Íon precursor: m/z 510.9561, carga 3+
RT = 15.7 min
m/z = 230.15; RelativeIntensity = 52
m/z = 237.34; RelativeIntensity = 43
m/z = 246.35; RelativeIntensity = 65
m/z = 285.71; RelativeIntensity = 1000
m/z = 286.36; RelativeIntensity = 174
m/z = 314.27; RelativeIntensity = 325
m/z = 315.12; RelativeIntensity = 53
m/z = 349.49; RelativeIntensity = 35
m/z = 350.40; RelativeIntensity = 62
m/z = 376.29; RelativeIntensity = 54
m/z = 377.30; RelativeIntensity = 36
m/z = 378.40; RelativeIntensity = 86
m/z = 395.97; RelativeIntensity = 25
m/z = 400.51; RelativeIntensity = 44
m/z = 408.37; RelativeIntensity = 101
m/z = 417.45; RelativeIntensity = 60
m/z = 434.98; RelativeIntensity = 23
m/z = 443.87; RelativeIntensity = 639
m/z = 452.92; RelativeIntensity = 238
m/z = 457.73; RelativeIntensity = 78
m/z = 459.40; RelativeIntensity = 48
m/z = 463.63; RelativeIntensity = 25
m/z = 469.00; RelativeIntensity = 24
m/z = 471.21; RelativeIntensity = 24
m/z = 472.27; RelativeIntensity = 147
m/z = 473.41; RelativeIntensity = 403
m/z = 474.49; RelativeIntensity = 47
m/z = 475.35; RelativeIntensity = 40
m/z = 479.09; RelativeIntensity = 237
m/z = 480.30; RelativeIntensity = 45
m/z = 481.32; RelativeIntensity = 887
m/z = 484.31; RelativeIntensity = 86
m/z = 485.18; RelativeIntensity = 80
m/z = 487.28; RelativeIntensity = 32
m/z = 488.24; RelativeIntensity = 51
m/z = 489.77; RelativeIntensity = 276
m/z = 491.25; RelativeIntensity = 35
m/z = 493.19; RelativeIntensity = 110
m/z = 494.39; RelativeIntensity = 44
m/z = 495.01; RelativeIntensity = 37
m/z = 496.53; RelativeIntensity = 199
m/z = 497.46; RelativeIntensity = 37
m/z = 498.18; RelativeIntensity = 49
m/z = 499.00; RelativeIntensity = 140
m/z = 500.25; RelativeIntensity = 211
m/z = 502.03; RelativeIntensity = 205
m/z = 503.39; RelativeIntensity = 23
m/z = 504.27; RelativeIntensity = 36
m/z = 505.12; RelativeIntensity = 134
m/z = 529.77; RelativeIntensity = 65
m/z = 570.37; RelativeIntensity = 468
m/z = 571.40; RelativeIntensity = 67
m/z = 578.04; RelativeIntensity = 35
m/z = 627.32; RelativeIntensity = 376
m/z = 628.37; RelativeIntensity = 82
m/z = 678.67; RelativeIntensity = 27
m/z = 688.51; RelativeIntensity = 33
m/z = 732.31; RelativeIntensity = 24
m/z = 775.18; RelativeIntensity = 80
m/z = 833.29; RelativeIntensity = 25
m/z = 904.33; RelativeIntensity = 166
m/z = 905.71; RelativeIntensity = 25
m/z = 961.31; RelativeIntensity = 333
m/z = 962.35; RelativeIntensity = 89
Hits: {"(+229.16)-TQGSETAGPPK(+229.16)": "99%"}
PTMs: a TMT 6/10/11-plex tag on the N-terminus and a TMT 6/10/11-plex tag on K11; Elemental formula: C60[13C]8H113N15[15N]2O22; Theoretical neutral mass: 1529.8455 Da; Precursor mass error: +0.6 ppm; Share of listed intensity explained: 66%; Cleavages seen: 7 of 10; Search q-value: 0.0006; Protein match: Surfeit locus protein 6 (SURF6, O75683); Protein positions: 35-45; Species: Homo sapiens; Precursor neutral mass: 1529.846 Da
Fragment annotation:
y3++	285.71
y4++	314.27
y1+	376.29
b6-H2O++	408.37
b7-H2O++	443.87
b7++	452.92
b2+	459.40
b8-H2O++	472.27
y2+	473.41
y2+ M+1	474.49
b8++	481.32
a3+	488.24
b3-H2O+	498.18
parent-H2O+++	505.12
b9++	529.77
y3+	570.37
y3+ M+1	571.40
y4+	627.32
y4+ M+1	628.37
b5+	732.31
b6+	833.29
b7+	904.33
b8+	961.31
b8+ M+1	962.35

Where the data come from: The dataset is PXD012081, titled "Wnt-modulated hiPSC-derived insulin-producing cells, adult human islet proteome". Material from Homo sapiens was analysed. Experimental condition: run type: fraction series; material: hiPSC-derived pancreatic endocrine cells and adult pancreatic islets (mixed in TMT pool); extract: basic pH reversed-phase peptide fraction. Cleaved with trypsin. Fragment spectra were generated by CID and measured on Orbitrap Fusion. The fragment scans are low resolution (about ±0.5 m/z).